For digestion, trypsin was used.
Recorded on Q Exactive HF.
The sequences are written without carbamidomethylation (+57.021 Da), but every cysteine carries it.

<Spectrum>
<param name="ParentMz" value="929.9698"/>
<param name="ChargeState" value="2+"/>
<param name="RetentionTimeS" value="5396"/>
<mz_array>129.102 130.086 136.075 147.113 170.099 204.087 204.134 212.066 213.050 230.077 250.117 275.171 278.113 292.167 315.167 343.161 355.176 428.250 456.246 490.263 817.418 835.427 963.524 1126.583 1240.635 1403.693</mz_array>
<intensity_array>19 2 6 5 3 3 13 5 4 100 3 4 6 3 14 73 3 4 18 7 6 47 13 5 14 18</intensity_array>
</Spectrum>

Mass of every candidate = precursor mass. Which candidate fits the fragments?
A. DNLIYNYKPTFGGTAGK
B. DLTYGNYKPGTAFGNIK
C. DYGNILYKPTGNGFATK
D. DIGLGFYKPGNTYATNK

A, sequence DNLIYNYKPTFGGTAGK.

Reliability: 0.99
Fragment matches: [(129.102, "y1-H2O"), (130.086, "y1-NH3"), (136.075, "Y immonium"), (147.113, "y1"), (204.134, "y2"), (212.066, "b2-H2O"), (213.050, "b2-NH3"), (230.077, "b2"), (250.117, "int. YN-CO"), (275.171, "y3"), (278.113, "int. YN"), (292.167, "int. YK"), (315.167, "a3"), (343.161, "b3"), (428.250, "a4"), (456.246, "b4"), (490.263, "y6"), (817.418, "y9-H2O"), (835.427, "y9"), (963.524, "y10"), (1126.583, "y11"), (1240.635, "y12"), (1403.693, "y13")]